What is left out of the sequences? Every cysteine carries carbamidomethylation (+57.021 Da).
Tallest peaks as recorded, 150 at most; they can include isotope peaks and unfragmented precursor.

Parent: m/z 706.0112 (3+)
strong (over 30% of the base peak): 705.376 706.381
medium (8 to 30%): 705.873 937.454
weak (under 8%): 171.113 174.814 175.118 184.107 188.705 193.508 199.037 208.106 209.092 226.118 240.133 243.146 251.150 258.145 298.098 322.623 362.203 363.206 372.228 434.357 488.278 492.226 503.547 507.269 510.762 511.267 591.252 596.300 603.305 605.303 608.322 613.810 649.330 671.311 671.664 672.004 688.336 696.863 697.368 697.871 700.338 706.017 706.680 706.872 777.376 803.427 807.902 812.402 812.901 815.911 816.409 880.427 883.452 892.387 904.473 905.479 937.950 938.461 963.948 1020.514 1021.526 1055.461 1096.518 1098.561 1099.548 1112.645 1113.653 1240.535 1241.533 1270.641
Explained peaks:
y3 +SQK	362.203
y7	812.402
y8 +A	883.452
y9 +H	1020.514
y9++	510.762
y11 +HI	1270.641
y14++ +CSL	815.911
y15++ +E	880.427
y16++ +N	937.454
b2 +NK	243.146
b8++	492.226
b9 +I	1096.518
y2-NH3	258.145
b2-NH3	226.118
p-NH3+++	700.338
p+++	706.017
y3 isotope	363.206
y9++ isotope	511.267
y14++ isotope	816.409
y16++ isotope	937.950
y9 isotope	1021.526
Interpretation: NKNECSLHIHASYSISQK
Match probability: 99%
Modified residues: only the fixed ones | Calculated mass: 2115.0167 Da | Matched intensity: 20% | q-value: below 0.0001 | From protein: Sortilin (SORT1, Q99523) | Protein's organism: Homo sapiens | Observed mass: 2115.012 Da

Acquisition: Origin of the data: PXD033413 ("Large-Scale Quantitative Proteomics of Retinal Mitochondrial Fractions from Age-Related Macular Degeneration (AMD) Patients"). The sample material stems from Homo sapiens. Experimental condition: material: retinal pigment epithelium, organelle-enriched fraction; clinical group: no AMD (Minnesota Grading System stage 1). Digestion was done with trypsin. The experiment used Orbitrap Fusion Lumos as its mass spectrometer.